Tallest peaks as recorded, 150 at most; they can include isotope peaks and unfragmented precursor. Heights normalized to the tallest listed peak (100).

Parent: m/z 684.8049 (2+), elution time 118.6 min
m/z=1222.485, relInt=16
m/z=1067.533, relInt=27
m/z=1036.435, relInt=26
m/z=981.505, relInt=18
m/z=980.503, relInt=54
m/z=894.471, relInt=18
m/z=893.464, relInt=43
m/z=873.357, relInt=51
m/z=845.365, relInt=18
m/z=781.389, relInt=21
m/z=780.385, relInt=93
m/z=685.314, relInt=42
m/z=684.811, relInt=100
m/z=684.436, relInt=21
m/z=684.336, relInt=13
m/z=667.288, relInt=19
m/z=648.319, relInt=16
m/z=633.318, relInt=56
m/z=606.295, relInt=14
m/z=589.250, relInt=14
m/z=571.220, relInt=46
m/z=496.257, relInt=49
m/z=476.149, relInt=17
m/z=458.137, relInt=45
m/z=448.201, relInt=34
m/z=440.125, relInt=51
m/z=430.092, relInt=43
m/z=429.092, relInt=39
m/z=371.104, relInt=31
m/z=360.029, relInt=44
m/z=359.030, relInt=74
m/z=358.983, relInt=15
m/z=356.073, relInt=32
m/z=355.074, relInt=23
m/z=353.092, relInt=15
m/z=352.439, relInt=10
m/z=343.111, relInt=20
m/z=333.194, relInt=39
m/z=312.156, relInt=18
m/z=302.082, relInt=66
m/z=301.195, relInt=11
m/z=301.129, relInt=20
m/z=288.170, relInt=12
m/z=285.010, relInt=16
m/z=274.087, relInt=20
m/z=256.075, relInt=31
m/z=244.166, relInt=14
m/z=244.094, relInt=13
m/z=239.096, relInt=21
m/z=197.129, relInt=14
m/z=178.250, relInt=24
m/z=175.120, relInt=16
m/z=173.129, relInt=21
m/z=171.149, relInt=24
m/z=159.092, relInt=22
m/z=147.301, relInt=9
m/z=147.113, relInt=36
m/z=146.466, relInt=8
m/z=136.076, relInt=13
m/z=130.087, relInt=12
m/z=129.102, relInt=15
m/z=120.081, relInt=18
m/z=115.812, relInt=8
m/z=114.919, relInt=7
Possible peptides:
* C[Pyro-carbamidomethyl]GTSSIFHYWK | 0.70
Observed mass: 1367.595 Da
Fragment assignments: 684.811 parent^2+, 780.385 y5, 302.082 b3, 633.318 y4, 980.503 y7, 873.357 b8, 496.257 y3, 571.220 b6-H2O, 458.137 b5-H2O, 893.464 y6, 685.314 parent^2+ isotope, 333.194 y2, 147.113 y1, 448.201 int(FHY), 371.104 b4-H2O, 1067.533 y8, 159.092 imm W, 781.389 y5 isotope, 301.129 int(HY), 274.087 a3, 845.365 a8, 981.505 y7 isotope, 894.471 y6 isotope, 120.081 imm F, 476.149 b5, 129.102 y1-H2O, 136.076 imm Y, 130.087 y1-NH3

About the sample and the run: The analysed material came from Caenorhabditis elegans. Sample details: material: whole body; genotype: wild type; treatment: Escherichia coli OP50 (control); time: 12 h post L4 (young adult); medium: peptone-free medium plates. Protein digestion was performed with trypsin. MS/MS on Orbitrap Fusion Lumos, fragmentation by HCD.